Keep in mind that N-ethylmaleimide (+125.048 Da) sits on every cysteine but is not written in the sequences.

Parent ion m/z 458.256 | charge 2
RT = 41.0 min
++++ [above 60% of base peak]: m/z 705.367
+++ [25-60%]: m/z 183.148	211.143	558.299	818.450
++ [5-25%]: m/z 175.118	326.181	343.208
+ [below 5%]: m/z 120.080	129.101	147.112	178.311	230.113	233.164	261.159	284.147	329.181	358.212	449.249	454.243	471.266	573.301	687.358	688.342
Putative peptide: PLFSQPAR - secure
Modified residues: none
Monoisotopic mass: 914.4974 Da
Share of listed intensity explained: 97%
Bond coverage: 6 of 7
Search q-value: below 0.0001
Measured neutral mass: 914.497 Da
Residues the ladder does not order: P6-A7
Peak identities: 175.118 y1, 343.208 y3, 471.266 y4, 558.299 y5, 705.367 y6, 818.450 y7, 211.143 b2, 358.212 b3, 573.301 b5, 326.181 y3-NH3, 454.243 y4-NH3, 687.358 y6-H2O, 688.342 y6-NH3, 183.148 a2, 449.249 p-H2O^2, 233.164 internal LF-CO, 261.159 internal LF, 120.080 imm. F

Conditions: Species listed for the study: Yarrowia lipolytica and Rhodotorula toruloides. Experimental condition: strain: IFO0880; material: cells; method: label-free data-dependent acquisition, Orbitrap Fusion Lumos. Enzyme: trypsin. Fragmentation mode: HCD.